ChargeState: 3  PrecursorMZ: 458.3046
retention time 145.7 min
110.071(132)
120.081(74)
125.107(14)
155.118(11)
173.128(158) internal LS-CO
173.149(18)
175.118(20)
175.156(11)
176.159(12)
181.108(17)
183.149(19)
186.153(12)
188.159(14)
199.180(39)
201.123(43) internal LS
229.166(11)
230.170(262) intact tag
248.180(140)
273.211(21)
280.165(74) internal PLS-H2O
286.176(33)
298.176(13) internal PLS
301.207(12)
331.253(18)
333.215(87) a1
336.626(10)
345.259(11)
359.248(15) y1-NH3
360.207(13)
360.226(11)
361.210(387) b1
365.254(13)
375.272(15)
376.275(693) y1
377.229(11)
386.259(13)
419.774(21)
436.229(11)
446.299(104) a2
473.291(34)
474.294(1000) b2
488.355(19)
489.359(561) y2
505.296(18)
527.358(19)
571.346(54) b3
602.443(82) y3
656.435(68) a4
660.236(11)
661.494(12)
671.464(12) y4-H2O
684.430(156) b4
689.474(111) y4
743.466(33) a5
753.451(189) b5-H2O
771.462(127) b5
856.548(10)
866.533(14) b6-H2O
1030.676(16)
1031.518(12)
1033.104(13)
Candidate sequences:
1) (tmt)-MLPLSLLK(tmt) (0.99)
Molecular formula: C59[13C]8H119N11[15N]2O14S | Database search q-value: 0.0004 | Protein match: U6 snRNA-associated Sm-like protein LSm4 (Lsm4, Q9QXA5) | Observed mass: 1371.892 Da | Residues whose order the peaks leave open: none

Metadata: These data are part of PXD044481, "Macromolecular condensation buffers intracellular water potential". The sample derives from Mus musculus. The sample: material: primary lung fibroblasts; tmt channels: control, hypoosmotic, hyperosmotic, low temperature, high temperature (duplicates) mixed in one run. The proteins were cleaved with trypsin. Fragmentation by HCD; spectra measured on Q Exactive.